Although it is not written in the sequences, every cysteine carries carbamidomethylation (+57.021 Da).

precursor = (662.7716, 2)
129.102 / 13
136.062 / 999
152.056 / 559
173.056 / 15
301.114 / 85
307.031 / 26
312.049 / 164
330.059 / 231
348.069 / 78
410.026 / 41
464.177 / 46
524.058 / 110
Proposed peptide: DGQRLS[+79.9663]T[+79.9663]LM[+15.9949]K (confidence 0.60); else something unlisted (confidence 0.40)
Fragment ions:
129.102 / 13 "y1-H2O"
136.062 / 999 "n/a"
152.056 / 559 "n/a"
173.056 / 15 "b2"
301.114 / 85 "b3"
307.031 / 26 "n/a"
312.049 / 164 "n/a"
330.059 / 231 "n/a"
348.069 / 78 "n/a"
410.026 / 41 "n/a"
464.177 / 46 "n/a"
524.058 / 110 "n/a"

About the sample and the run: Species sampled: Homo sapiens. The sample: material: cancer cell line. Proteolysis: trypsin. Data acquired on Q Exactive Plus.